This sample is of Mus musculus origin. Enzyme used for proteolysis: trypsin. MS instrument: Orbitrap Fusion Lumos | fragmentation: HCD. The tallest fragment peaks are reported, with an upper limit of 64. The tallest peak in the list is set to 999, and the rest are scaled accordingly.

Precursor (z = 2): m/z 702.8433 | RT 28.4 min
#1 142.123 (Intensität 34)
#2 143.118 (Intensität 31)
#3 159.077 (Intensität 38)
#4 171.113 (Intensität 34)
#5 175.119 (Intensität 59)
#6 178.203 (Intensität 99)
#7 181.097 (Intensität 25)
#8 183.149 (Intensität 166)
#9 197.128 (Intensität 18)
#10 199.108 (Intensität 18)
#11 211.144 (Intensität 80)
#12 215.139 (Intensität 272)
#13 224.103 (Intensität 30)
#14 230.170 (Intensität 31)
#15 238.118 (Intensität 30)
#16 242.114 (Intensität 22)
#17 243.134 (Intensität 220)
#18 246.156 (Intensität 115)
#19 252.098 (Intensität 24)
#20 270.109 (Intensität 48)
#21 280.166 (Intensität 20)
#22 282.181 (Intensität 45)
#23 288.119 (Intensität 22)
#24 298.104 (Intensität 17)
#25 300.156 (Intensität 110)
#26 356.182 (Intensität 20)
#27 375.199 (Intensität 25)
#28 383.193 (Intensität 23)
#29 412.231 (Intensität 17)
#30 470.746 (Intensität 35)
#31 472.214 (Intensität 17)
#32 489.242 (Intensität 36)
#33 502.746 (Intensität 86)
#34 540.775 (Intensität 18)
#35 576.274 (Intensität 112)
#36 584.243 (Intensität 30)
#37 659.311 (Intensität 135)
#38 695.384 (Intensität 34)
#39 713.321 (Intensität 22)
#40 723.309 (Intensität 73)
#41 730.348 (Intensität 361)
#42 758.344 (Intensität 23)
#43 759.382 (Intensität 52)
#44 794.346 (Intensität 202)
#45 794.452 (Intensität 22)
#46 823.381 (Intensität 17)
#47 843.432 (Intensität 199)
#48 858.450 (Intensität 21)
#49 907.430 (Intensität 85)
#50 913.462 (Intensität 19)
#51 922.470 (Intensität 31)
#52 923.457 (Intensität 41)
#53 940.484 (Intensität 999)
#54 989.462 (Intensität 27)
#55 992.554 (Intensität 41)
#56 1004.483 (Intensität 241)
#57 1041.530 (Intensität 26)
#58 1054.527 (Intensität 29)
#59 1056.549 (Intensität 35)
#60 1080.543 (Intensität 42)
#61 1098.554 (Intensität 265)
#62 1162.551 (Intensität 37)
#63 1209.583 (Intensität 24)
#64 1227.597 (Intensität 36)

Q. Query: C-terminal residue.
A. Arginine, symbol R.

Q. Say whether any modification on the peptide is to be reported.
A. Yes. To report: oxidation on M8.

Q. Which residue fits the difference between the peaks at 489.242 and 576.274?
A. A residue mass of 87.032, that of serine (S), matches the observed gap of 87.032.

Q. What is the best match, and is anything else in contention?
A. LEGTPLAM[Oxidation]SNEAR
Confidence: secure
Also possible: -

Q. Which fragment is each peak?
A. 175.119: y1 | 215.139: a2 | 243.134: b2 | 246.156: y2 | 270.109: int. EGT-H2O | 282.181: int. PLA | 288.119: int. EGT | 300.156: b3 | 375.199: y3 | 383.193: b4-H2O | 470.746: y9-CH4SO 2+ | 472.214: y4-NH3 | 489.242: y4 | 502.746: y9 2+ | 576.274: y5 | 659.311: y6-CH4SO | 723.309: y6 | 730.348: y7-CH4SO | 794.346: y7 | 843.432: y8-CH4SO | 907.430: y8 | 940.484: y9-CH4SO | 1004.483: y9 | 1041.530: y10-CH4SO | 1098.554: y11-CH4SO | 1162.551: y11 | 1227.597: y12-CH4SO

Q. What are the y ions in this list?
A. y1, y2, y3, y4, y5, y6, y7, y8, y9 and y11.